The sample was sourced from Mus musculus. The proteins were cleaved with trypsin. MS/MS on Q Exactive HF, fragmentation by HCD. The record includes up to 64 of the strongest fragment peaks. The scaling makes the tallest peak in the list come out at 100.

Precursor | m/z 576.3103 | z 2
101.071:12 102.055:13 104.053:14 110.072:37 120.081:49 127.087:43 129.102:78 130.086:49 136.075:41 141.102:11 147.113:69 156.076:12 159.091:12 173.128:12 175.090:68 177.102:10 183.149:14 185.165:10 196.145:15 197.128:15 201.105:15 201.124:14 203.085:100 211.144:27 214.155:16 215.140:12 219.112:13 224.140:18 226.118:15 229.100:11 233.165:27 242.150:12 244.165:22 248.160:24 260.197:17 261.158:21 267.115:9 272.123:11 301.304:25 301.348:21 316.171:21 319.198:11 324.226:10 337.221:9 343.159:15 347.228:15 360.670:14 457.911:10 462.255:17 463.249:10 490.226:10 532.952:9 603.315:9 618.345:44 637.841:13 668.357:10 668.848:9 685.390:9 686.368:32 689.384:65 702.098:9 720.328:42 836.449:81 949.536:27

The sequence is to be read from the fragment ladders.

With a charge of 2+, the precursor at m/z 576.3103 amounts to 1150.606 Da as a neutral molecule.

For the y series, read from the C-terminus and start from water plus a proton (19.018):
y1 147.113: +128.095 = K
y2 248.160: +101.047 = T
y3 347.228: +99.068 = V
y4 462.255: +115.027 = D
y? 618.345: +156.090 = a gap (could be R, or G + V, in either order)
y? 689.384: +71.039 = A
y? 836.449: +147.065 = F
y? 949.536: +113.087 = L/I
Final y -> MH+: 202.08 = a gap (could be A + M, or C + V, or D + S, or T + T, in either order)

b ladder (N-terminus first), start = proton (1.007):
b2 203.085: +202.078 = a gap (could be A + M, or C + V, or D + S, or T + T, in either order)
b3 316.171: +113.086 = L/I

Sequence with mass gaps: [202.078]LFA[156.090]DVTK. Read L as L or I.

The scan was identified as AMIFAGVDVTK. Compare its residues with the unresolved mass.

The gap of 202.078 is AM, calculated 202.078.
The gap of 156.090 is GV, calculated 156.090.
The peptide's calculated mass is 1150.606 Da.

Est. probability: 99%
Peak identities:
* 104.053 = Imm-M
* 120.081 = Imm-F
* 129.102 = y1-H2O
* 130.086 = y1-NH3
* 147.113 = y1
* 173.128 = internal VT-CO
* 175.090 = a2
* 201.124 = internal VT
* 203.085 = b2
* 219.112 = internal FA
* 233.165 = internal IF-CO
* 248.160 = y2
* 261.158 = internal IF
* 272.123 = internal GVD
* 316.171 = b3
* 343.159 = internal AGVD
* 347.228 = y3
* 462.255 = y4
* 618.345 = y6
* 689.384 = y7
* 836.449 = y8
* 949.536 = y9